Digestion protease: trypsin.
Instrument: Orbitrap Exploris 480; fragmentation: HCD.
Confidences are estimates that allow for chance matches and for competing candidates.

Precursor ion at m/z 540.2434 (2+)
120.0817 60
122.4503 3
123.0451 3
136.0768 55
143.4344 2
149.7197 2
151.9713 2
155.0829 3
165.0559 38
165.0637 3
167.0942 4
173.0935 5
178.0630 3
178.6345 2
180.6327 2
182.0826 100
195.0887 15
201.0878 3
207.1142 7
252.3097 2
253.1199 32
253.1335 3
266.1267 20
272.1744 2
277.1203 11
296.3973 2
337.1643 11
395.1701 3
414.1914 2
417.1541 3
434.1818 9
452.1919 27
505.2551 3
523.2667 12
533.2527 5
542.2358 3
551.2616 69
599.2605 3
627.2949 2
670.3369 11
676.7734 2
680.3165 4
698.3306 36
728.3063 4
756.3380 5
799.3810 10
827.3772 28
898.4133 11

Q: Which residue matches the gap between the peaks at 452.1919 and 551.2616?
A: Delta = 99.0697; match: valine (V) (residue mass 99.0684).

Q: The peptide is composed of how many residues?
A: Residues: 10.

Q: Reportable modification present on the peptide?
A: No, none to report.

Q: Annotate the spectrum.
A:
m/z 182.0826: y1
m/z 253.1199: y2
m/z 195.0887: b2
m/z 266.1267: b3
m/z 337.1643: b4
m/z 452.1919: b5
m/z 551.2616: b6
m/z 698.3306: b7
m/z 827.3772: b8
m/z 414.1914: b8^2
m/z 898.4133: b9
m/z 434.1818: b5-H2O
m/z 533.2527: b6-H2O
m/z 680.3165: b7-H2O
m/z 167.0942: a2
m/z 523.2667: a6
m/z 670.3369: a7
m/z 799.3810: a8
m/z 173.0935: int. EA-CO
m/z 201.0878: int. EA
m/z 277.1203: int. FE
m/z 395.1701: int. HAAD
m/z 120.0817: F immonium
m/z 136.0768: Y immonium

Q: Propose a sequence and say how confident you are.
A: GHAADVFEAY
Chance of being right: 99%

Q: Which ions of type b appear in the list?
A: b2, b3, b4, b5, b6, b7, b8 and b9.

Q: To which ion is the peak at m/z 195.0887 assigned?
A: The peak at m/z 195.0887 belongs to b2, i.e. the first 2 residues (GH), charge 1+.

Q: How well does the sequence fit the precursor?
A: Since the calculated m/z is 540.2433, the error works out to +0.3 ppm.

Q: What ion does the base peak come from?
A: m/z 182.0826 is labelled y1, which refers to the last residue (Y), charge 1+.